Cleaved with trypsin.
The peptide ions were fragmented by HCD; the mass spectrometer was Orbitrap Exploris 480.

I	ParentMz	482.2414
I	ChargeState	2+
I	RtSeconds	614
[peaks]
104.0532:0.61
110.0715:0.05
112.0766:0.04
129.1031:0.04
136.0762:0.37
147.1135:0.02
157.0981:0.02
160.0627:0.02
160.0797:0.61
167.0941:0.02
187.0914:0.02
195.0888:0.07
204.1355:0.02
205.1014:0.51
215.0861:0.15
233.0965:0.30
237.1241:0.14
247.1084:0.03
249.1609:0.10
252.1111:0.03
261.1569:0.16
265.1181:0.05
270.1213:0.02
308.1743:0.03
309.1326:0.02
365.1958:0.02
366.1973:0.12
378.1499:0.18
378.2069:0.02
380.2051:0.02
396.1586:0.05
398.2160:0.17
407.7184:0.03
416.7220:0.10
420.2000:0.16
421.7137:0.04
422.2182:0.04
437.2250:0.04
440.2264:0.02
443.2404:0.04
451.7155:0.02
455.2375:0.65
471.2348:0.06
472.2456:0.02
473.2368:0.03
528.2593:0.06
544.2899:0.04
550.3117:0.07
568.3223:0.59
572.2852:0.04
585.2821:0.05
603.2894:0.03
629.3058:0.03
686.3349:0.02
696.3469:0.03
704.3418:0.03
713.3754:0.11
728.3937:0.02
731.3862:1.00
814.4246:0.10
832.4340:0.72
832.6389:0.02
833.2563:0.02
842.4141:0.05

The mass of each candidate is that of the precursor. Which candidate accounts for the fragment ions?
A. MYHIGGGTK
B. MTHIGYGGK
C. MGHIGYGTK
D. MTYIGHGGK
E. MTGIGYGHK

(D)
In terms of matched b and y ions, the counts are 3 for A, 8 for B, 3 for C, 12 for D and 6 for E.

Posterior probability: 0.99
Explained peaks:
* 731.3862 = y7
* 832.4340 = y8
* 455.2375 = y5
* 104.0532 = imm M
* 568.3223 = y6
* 205.1014 = a2
* 136.0762 = imm Y
* 233.0965 = b2
* 378.1499 = b3-H2O
* 398.2160 = y4
* 261.1569 = y3
* 215.0861 = b2-H2O
* 237.1241 = int TY-CO
* 366.1973 = y7^2
* 814.4246 = y8-H2O
* 416.7220 = y8^2
* 195.0888 = int GH
* 471.2348 = int YIGH
* 396.1586 = b3
* 265.1181 = int TY
* 110.0715 = imm H
* 129.1031 = y1-H2O
* 252.1111 = int GHG
* 473.2368 = parent-H2O^2
* 407.7184 = y8-H2O^2
* 247.1084 = int TY-H2O
* 308.1743 = int IGH
* 204.1355 = y2
* 365.1958 = int IGHG
* 380.2051 = y4-H2O
* 378.2069 = int TYI
* 167.0941 = int GH-CO
* 147.1135 = y1
* 309.1326 = int GHGG